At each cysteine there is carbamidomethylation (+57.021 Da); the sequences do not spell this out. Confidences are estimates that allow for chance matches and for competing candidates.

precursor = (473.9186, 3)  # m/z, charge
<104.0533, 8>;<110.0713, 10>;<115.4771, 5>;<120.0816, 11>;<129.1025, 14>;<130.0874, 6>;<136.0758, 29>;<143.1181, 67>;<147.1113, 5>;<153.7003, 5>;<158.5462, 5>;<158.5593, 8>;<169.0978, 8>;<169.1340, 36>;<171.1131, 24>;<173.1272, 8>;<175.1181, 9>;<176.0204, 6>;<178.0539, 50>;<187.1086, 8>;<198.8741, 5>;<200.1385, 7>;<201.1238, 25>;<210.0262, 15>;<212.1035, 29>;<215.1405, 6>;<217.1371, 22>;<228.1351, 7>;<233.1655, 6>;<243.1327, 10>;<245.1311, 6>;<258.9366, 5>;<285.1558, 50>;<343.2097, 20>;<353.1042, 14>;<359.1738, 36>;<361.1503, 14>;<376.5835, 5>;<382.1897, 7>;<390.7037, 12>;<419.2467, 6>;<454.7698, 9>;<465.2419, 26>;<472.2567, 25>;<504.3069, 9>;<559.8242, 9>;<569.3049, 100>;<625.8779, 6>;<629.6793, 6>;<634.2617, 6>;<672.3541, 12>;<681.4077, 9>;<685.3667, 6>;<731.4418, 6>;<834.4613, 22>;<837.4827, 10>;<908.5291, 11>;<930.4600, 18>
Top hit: LMNLPAPNPEAPR (0.99)
Mass error: -0.0 ppm; Matched intensity: 32%; Cleavages seen: 8 of 12; Taxon: Escherichia coli; Measured neutral mass: 1418.734 Da; Residues the ladder does not order: L1-M2, P7-N8, P9-E10, A11-P12
Annotated peaks: 104.0533 imm(M), 175.1181 y1, 217.1371 a2, 245.1311 b2, 285.1558 y5++, 343.2097 y3, 359.1738 b3, 382.1897 y7-NH3++, 390.7037 y7++, 472.2567 b4, 569.3049 b5

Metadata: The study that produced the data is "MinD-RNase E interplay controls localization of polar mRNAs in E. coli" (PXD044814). The biological source of the sample is Escherichia coli. Conditions of this sample: strain: chi1488 (minicell-producing); material: minicells (cell poles); extract: anti-GFP pull-down of MS2-GFP-bound RNA, on-bead tryptic digest. Digestion: trypsin. Measured on Q Exactive Plus. Fragment peaks have been charge-reduced to 1+ wherever their charge could be determined.